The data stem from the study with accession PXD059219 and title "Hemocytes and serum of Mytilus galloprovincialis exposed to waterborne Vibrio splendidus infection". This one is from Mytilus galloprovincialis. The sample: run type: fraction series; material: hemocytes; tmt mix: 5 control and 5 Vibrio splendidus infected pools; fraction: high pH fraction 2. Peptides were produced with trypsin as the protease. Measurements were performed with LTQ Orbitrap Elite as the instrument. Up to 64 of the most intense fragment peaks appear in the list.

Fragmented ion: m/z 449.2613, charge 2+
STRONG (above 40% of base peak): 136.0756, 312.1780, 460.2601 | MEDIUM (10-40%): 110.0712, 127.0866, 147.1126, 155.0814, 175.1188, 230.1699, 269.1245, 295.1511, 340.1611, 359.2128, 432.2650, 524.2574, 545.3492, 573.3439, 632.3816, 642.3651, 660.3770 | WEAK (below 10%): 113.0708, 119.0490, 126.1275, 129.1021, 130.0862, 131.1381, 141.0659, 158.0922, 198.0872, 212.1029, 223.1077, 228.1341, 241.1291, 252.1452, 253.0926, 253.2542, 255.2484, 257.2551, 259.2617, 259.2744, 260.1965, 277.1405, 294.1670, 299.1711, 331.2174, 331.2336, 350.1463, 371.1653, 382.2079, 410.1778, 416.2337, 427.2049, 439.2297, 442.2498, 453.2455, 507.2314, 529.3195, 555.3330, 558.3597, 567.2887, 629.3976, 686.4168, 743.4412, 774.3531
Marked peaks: 127.0866 is a(2); 129.1021 is y(1)-H2O; 130.0862 is y(1)-NH3; 147.1126 is y(1); 155.0814 is b(2); 212.1029 is b(3); 241.1291 is a(4); 260.1965 is y(2); 269.1245 is b(4); 331.2336 is y(3); 340.1611 is b(5); 453.2455 is b(6); 558.3597 is y(5); 567.2887 is b(7); 629.3976 is y(6); 686.4168 is y(7); 743.4412 is y(8)
Call: [+26.0157]-AGGGALNALK
How sure: 90%
Precursor mass error: +0.1 ppm
Bond coverage: 8 of 9
From protein: Tropomyosin (MGAL_10B038529, A0A8B6F9E9)
Protein positions: 5-14
Observed mass: 896.508 Da